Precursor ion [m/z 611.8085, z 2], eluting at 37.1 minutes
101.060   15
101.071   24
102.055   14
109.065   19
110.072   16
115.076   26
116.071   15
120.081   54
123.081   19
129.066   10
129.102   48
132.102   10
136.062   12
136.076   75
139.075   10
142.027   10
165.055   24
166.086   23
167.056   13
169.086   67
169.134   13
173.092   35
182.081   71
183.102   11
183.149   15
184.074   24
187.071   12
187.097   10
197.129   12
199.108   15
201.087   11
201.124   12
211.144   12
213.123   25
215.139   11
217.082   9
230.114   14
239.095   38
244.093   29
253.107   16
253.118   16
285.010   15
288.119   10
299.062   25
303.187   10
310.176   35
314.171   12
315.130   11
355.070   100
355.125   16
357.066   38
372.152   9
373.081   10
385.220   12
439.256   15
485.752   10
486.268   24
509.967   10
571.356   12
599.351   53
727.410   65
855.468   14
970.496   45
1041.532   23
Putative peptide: RDITLQQDAY (0.99)
Theoretical neutral mass: 1221.5990 Da
Precursor error: +2.8 ppm
Bond coverage: 7 of 9
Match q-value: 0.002
Measured neutral mass: 1221.602 Da
Order not fixed by the main ion series: R1-I3
Ion assignments: 101.071 imm. Q, 136.076 imm. Y, 182.081 y1, 253.118 y2, 315.130 QDA internal, 372.152 QQD internal, 385.220 b3, 485.752 b8^2+, 486.268 b4, 571.356 a5, 599.351 b5, 727.410 b6, 855.468 b7, 970.496 b8, 1041.532 b9

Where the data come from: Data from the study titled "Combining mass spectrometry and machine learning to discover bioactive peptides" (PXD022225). Source organism: Mus musculus. Sample conditions: material: brain; strain: C57BL/KS; genotype: Lepr db/+; health: lean control; time: age 15 weeks. Peptides analyzed as is, no protease digest. Note that fragmentation was by HCD.